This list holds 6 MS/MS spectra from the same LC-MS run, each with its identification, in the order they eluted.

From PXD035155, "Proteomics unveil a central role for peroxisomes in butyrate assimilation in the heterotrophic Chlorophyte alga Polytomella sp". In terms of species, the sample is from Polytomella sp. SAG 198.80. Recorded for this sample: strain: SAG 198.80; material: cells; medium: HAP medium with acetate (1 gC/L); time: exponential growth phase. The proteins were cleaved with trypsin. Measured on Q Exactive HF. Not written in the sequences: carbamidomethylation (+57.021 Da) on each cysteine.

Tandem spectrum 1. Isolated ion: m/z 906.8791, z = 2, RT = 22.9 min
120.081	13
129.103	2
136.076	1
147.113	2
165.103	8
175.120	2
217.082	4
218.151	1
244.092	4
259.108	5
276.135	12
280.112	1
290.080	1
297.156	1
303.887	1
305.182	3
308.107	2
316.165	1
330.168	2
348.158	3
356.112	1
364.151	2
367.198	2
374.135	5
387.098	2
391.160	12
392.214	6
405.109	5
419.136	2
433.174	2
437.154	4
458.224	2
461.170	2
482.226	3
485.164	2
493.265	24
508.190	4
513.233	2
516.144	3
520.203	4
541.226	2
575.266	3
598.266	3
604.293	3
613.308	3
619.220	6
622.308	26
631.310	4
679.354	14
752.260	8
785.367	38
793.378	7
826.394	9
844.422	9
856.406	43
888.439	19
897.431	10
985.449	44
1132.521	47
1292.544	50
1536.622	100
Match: FQDECFEAYETSSAK picked at isotope +1
Confidence: 99%
Lower-ranked matches: none close
Theoretical neutral mass: 1810.7356 Da; Backbone bonds with an ion: 13 of 14; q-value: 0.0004; Stretches of unproven order: F1-Q2
Peak annotations:
m/z 147.113: y1
m/z 218.151: y2
m/z 305.182: y3
m/z 392.214: y4
m/z 493.265: y5
m/z 622.308: y6
m/z 785.367: y7
m/z 856.406: y8
m/z 985.449: y9
m/z 1132.521: y10
m/z 1292.544: y11
m/z 1536.622: y13
m/z 276.135: b2
m/z 391.160: b3
m/z 520.203: b4
m/z 129.103: y1-H2O
m/z 604.293: y6-H2O
m/z 259.108: b2-NH3
m/z 374.135: b3-NH3
m/z 244.092: int QD
m/z 280.112: int CF-CO
m/z 290.080: int EC
m/z 308.107: int CF
m/z 348.158: int FEA
m/z 364.151: int EAY
m/z 387.098: int DEC-H2O
m/z 405.109: int DEC
m/z 508.190: int CFEA
m/z 120.081: imm F
m/z 136.076: imm Y

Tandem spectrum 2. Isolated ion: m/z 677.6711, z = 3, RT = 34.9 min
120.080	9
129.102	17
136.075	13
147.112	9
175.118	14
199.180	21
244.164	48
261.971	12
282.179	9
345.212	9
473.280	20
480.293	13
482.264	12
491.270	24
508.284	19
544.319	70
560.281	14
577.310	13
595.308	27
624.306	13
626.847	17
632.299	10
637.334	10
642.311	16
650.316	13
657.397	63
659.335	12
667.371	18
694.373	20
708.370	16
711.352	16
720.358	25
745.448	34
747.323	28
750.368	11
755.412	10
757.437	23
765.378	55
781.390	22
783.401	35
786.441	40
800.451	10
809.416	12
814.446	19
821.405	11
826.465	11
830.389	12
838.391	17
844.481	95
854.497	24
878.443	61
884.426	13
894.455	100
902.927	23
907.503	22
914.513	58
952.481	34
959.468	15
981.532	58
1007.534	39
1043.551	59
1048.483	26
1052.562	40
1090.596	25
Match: LLENGDKW[+31.9898]EQEIAANLR
Confidence: 85%
Lower-ranked matches: none close
Theoretical neutral mass: 2030.0069 Da; Backbone bonds with an ion: 12 of 16; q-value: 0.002; Stretches of unproven order: G5-D6, K7-W8, A14-L16
Peak annotations:
m/z 175.118: y1
m/z 473.280: y4
m/z 544.319: y5
m/z 657.397: y6
m/z 786.441: y7
m/z 914.513: y8
m/z 1043.551: y9
m/z 781.390: y13++
m/z 838.391: y14++
m/z 902.927: y15++
m/z 959.468: y16++
m/z 642.311: b6
m/z 624.306: b6-H2O
m/z 199.180: a2

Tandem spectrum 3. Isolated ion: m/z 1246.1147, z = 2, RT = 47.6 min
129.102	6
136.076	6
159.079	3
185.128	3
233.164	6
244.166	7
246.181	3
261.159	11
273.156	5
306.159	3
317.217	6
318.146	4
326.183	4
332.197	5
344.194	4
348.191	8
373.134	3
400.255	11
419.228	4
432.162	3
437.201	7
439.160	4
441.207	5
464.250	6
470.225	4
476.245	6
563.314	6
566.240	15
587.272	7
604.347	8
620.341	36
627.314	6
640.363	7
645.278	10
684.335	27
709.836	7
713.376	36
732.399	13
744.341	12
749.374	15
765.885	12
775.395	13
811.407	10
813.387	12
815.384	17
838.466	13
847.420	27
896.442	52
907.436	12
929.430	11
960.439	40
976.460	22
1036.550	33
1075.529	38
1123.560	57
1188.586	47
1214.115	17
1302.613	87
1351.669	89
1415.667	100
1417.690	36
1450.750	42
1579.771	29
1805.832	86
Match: FLASGKQDEVLDNIFEGYM[+15.9949]AVK picked at isotope +1
Confidence: 99%
Lower-ranked matches: none close
Theoretical neutral mass: 2489.2148 Da; Backbone bonds with an ion: 18 of 21; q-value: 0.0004; Stretches of unproven order: F1-L2, D12-N13, V21-K22
Peak annotations:
m/z 246.181: y2
m/z 317.217: y3
m/z 464.250: y4
m/z 627.314: y5
m/z 684.335: y6
m/z 813.387: y7
m/z 960.439: y8
m/z 1302.613: y11
m/z 1415.667: y12
m/z 261.159: b2
m/z 332.197: b3
m/z 419.228: b4
m/z 476.245: b5
m/z 604.347: b6
m/z 732.399: b7
m/z 847.420: b8
m/z 976.460: b9
m/z 1075.529: b10
m/z 1417.690: b13
m/z 765.885: b14++
m/z 129.102: y1-H2O
m/z 400.255: y4-CH4SO
m/z 563.314: y5-CH4SO
m/z 620.341: y6-CH4SO
m/z 896.442: y8-CH4SO
m/z 1450.750: y13-CH4SO
m/z 749.374: y13-NH3++
m/z 233.164: a2
m/z 273.156: int SGK
m/z 318.146: int M[+15.9949]AV
m/z 373.134: int QDE
m/z 439.160: int GYM[+15.9949]A
m/z 136.076: imm Y

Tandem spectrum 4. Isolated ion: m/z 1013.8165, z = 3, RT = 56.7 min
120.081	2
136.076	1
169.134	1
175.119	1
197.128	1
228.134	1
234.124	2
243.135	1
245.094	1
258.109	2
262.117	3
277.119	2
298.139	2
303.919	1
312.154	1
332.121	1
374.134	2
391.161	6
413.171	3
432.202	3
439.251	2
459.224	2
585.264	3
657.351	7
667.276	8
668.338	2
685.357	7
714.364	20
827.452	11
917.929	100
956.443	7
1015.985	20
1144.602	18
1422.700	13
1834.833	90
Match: NFEFELLDPVPEADYDSMVIGPKPCR picked at isotope +1
Confidence: 90%
Lower-ranked matches: none close
Theoretical neutral mass: 3037.4201 Da; Backbone bonds with an ion: 12 of 25; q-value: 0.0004; Stretches of unproven order: N1-F2, F4-E5, L6-D8, P9-V10, P11-D14, Y15-D16, S17-V19, P22-K23, P24-C25
Peak annotations:
m/z 175.119: y1
m/z 432.202: y3
m/z 657.351: y5
m/z 714.364: y6
m/z 827.452: y7
m/z 1144.602: y10
m/z 1422.700: y12
m/z 1834.833: y16
m/z 917.929: y16++
m/z 1015.985: y18++
m/z 262.117: b2
m/z 391.161: b3
m/z 667.276: b5
m/z 245.094: b2-NH3
m/z 374.134: b3-NH3
m/z 234.124: a2
m/z 169.134: int PV-CO
m/z 197.128: int PV
m/z 243.135: int EL
m/z 277.119: int FE
m/z 298.139: int PEA
m/z 312.154: int DPV
m/z 120.081: imm F
m/z 136.076: imm Y

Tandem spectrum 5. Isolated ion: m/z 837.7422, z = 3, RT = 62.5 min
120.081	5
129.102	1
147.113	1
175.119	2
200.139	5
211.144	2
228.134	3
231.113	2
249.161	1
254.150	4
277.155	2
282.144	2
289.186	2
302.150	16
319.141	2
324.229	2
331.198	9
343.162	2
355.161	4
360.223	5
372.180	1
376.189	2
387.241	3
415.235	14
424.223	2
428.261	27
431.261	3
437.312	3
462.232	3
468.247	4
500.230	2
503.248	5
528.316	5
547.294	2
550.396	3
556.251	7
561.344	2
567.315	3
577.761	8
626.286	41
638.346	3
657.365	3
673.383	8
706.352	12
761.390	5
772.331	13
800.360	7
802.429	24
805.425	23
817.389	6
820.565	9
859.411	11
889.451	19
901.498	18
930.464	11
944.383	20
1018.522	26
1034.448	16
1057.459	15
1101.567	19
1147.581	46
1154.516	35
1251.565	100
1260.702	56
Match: ATVAGFENEDFVEAEVEELAAAAK picked at isotope +1
Confidence: 90%
Lower-ranked matches: none close
Theoretical neutral mass: 2509.1860 Da; Backbone bonds with an ion: 9 of 23; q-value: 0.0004; Stretches of unproven order: A1-D10, F11-E13, A14-E15, E18-L19
Peak annotations:
m/z 147.113: y1
m/z 289.186: y3
m/z 360.223: y4
m/z 431.261: y5
m/z 673.383: y7
m/z 802.429: y8
m/z 901.498: y9
m/z 1101.567: y11
m/z 1034.448: b10
m/z 129.102: y1-H2O
m/z 200.139: y2-H2O
m/z 254.150: b3-H2O
m/z 120.081: imm F

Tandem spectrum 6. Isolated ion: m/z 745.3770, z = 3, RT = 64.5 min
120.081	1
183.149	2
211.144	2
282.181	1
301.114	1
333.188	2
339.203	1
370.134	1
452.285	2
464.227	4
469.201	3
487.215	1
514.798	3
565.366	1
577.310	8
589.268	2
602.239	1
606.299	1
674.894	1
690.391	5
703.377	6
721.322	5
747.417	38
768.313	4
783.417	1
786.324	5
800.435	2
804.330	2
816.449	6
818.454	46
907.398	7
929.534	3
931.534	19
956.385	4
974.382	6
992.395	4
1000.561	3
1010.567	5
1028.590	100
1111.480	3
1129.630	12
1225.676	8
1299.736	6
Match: N[+0.9840]GQSVDTTMGLTPLAGLIMGTR
Confidence: 98%
Lower-ranked matches: none close
Theoretical neutral mass: 2233.1083 Da; Backbone bonds with an ion: 15 of 21; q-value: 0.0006; Stretches of unproven order: N1-Q3, S4-V5, G20-R22
Peak annotations:
m/z 333.188: y3
m/z 464.227: y4
m/z 577.310: y5
m/z 690.391: y6
m/z 747.417: y7
m/z 818.454: y8
m/z 931.534: y9
m/z 1028.590: y10
m/z 514.798: y10++
m/z 1129.630: y11
m/z 1299.736: y13
m/z 301.114: b3
m/z 487.215: b5
m/z 602.239: b6
m/z 804.330: b8
m/z 992.395: b10
m/z 800.435: y8-H2O
m/z 1010.567: y10-H2O
m/z 370.134: b4-H2O
m/z 469.201: b5-H2O
m/z 786.324: b8-H2O
m/z 974.382: b10-H2O
m/z 183.149: int PL-CO
m/z 211.144: int PL
m/z 282.181: int PLA
m/z 339.203: int PLAG
m/z 452.285: int PLAGL
m/z 565.366: int PLAGLI